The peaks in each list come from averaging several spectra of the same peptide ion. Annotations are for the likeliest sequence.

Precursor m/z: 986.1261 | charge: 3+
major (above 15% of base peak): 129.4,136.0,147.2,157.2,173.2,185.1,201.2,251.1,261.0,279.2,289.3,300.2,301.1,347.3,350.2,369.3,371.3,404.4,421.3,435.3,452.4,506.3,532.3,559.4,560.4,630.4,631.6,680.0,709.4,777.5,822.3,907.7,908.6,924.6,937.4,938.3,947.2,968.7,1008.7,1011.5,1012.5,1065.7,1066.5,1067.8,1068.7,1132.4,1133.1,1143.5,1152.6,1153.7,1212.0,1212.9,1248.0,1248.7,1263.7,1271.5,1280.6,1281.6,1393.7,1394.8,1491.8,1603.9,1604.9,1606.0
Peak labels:
| m/z | ion |
|---|---|
| 147.2 | y1 +K |
| 347.3 | y3 +TV |
| 559.4 | y5 +PD |
| 630.4 | y6 +A |
| 777.5 | y7 +F |
| 937.4 | y8 +C[Carbamidomethyl] |
| 1008.7 | y9 +A |
| 1065.7 | y10 +G |
| 1152.6 | y11 +S |
| 1280.6 | y12 +Q |
| 1393.7 | y13 +L |
| 1603.9 | y15 +PI |
| 1132.4 | y22^2 |
| 1212.0 | y23^2 +C[Carbamidomethyl] |
| 185.1 | b2 +AL |
| 300.2 | b3 +D |
| 822.3 | b8 |
| 1263.7 | y12-NH3 |
| 157.2 | a2 |
| 435.3 | a4 |
| 506.3 | a5 |
| 1248.0 | y24^2 or b24^2 |
| 136.0 | Imm-Y |
| 560.4 | y5+i |
| 938.3 | y8+i |
| 1066.5 | y10+i |
| 1153.7 | y11+i |
| 1394.8 | y13+i |
| 1604.9 | y15+i |
Peptide call: ALDYAC[Carbamidomethyl]GAGADC[Carbamidomethyl]KPILQSGAC[Carbamidomethyl]FAPDTVK [0.99]
Order not shown by the fragments: A1-L2, Y4-A5, G7-A8, G9-K13, P14-I15, P24-D25, T26-V27

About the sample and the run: Species of origin: Zea mays. Fragmentation type: HCD. Low-resolution MS/MS; allow 0.5 m/z on fragment masses.